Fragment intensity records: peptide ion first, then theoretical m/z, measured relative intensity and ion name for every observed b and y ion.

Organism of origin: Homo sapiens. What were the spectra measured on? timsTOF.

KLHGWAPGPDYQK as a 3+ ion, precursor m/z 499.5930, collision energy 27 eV
325.661 | 83 [y(5)++]
347.195 | 59 [b(6)++]
379.245 | 72 [b(3)]
402.698 | 19 [y(7)++]
438.217 | 100 [y(8)++]
553.262 | 20 [y(4)]
622.346 | 66 [b(5)]
650.314 | 41 [y(5)]
693.383 | 56 [b(6)]
707.336 | 38 [y(6)]
804.389 | 56 [y(7)]
875.426 | 37 [y(8)]

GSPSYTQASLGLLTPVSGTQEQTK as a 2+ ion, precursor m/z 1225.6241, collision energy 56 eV
593.257 | 64 [b(6)]
633.320 | 45 [y(5)]
792.352 | 8 [b(8)]
879.384 | 100 [b(9)]
1074.543 | 42 [y(10)]
1175.590 | 69 [y(11)]
1288.674 | 19 [y(12)]

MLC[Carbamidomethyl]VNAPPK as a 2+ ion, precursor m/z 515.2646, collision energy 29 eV
341.218 | 50 [y(3)]
405.162 | 88 [b(3)]
412.255 | 59 [y(4)]
526.298 | 53 [y(5)]
625.367 | 100 [y(6)]
689.311 | 91 [b(6)]
785.397 | 89 [y(7)]
898.482 | 35 [y(8)]